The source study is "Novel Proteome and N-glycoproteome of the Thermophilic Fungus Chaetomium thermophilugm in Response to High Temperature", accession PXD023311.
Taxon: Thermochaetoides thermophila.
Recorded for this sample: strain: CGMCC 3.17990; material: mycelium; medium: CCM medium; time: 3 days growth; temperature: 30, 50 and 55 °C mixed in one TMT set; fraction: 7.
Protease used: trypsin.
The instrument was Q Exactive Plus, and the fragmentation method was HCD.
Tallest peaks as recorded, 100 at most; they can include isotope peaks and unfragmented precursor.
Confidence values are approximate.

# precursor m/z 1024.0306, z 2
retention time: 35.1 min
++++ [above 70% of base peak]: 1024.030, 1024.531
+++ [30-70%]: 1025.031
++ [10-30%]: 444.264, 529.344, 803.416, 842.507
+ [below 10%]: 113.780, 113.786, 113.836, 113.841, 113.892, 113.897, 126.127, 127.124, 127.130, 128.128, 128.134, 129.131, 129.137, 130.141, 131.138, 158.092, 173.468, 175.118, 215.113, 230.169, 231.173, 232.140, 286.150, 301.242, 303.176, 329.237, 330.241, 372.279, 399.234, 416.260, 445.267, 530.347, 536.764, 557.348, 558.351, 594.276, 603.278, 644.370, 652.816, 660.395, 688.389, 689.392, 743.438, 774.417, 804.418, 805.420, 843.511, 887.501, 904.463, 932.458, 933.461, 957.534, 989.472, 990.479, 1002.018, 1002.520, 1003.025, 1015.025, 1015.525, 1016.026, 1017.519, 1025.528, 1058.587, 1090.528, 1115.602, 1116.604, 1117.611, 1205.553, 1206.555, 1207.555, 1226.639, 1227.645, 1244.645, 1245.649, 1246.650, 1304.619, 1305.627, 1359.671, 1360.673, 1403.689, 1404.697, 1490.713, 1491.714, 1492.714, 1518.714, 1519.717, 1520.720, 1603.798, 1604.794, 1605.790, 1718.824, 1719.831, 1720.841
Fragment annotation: y1 175.118; y2 232.140; y3 303.176; y4 416.260; y5 529.344; y6 644.370; y7 743.438; y8 842.507; y9 957.534; y10 1058.587; y11 1115.602; y12 1244.645; y13 1359.671; y14 1490.713; y15 1603.798; y16 1718.824; b1 329.237; b2 444.264; b3 557.348; b4 688.389; b5 803.416; b6 932.458; b7 989.472; b8 1090.528; b9 1205.553; b10 1304.619; b11 1403.689; b12 1518.714; y1-NH3 158.092; y2-NH3 215.113; y3-NH3 286.150; y4-NH3 399.234; y12-H2O 1226.639; a1 301.242; a4 660.395; a6 904.463; prec-H2O²⁺ 1015.025; prec²⁺ 1024.030; intact tag 230.169; reporter 126.127; reporter 127.124; reporter 127.130; reporter 128.128; reporter 128.134; reporter 129.131; reporter 129.137; reporter 130.141; reporter 131.138; intact tag isotope 231.173; b1 isotope 330.241; b2 isotope 445.267; y5 isotope 530.347; b3 isotope 558.351; b4 isotope 689.392; b5 isotope 804.418; b5 2nd isotope 805.420; y8 isotope 843.511; b6 isotope 933.461; b7 isotope 990.479; prec-H2O²⁺ isotope 1015.525; prec-H2O²⁺ 2nd isotope 1016.026; prec²⁺ isotope 1024.531; prec²⁺ 2nd isotope 1025.031; prec²⁺ 3rd isotope 1025.528; y11 isotope 1116.604; y11 2nd isotope 1117.611; b9 isotope 1206.555; b9 2nd isotope 1207.555; y12-H2O isotope 1227.645; y12 isotope 1245.649; y12 2nd isotope 1246.650; b10 isotope 1305.627; y13 isotope 1360.673; b11 isotope 1404.697; y14 isotope 1491.714; y14 2nd isotope 1492.714; b12 isotope 1519.717; b12 2nd isotope 1520.720; y15 isotope 1604.794; y15 2nd isotope 1605.790; y16 isotope 1719.831; y16 2nd isotope 1720.841
Suggested sequence: (+229.16)-VDLMDEGTDVVDILAGR
Conf.: 99%
PTMs: a TMT 6/10/11-plex tag on the N-terminus
Formula: C84[13C]4H148N21[15N]O31S
Intensity explained: 95%
From protein: Vacuolar protein sorting-associated protein 1 (CTHT_0061810, G0SFF0)
Position in protein: 241-257
Observed mass: 2046.047 Da